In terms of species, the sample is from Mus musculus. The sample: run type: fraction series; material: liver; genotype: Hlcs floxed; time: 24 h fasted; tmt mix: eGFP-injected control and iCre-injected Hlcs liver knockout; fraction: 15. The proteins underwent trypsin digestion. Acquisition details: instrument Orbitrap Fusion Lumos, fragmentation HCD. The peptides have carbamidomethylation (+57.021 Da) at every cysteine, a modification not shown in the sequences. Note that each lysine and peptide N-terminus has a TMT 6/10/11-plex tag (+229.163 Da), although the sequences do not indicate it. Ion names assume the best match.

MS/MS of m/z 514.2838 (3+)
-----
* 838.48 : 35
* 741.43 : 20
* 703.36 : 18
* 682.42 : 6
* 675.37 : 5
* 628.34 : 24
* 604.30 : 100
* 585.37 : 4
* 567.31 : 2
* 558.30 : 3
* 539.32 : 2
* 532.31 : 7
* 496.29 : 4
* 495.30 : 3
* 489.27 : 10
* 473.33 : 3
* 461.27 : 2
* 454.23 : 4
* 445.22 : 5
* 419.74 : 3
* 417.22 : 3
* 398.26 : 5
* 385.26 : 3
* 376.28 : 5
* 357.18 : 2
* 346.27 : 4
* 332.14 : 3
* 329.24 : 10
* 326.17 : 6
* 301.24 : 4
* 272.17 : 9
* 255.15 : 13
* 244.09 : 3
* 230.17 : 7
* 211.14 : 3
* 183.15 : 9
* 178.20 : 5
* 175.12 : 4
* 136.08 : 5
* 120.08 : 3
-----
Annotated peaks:
175.12,y1
183.15,int PL-CO
211.14,int PL
230.17,cleaved tag
244.09,int DQ
255.15,y2-NH3
272.17,y2
301.24,a1
326.17,int PLD
329.24,b1
357.18,int LDQ
385.26,y3
419.74,y7^2
454.23,int PLDQ
461.27,a2
489.27,b2
495.30,y4-H2O
496.29,y4-NH3
567.31,int PLDQL
604.30,b3
628.34,y5
675.37,a4
703.36,b4
741.43,y6
838.48,y7
Top hit: VCDVPLDQLPR, probability 0.99
Formula: C64[13C]4H114N17[15N]O20S; Share of listed intensity explained: 83%; Protein match: Bisphosphoglycerate mutase (Bpgm, P15327); Order not shown by the fragments: D7-Q8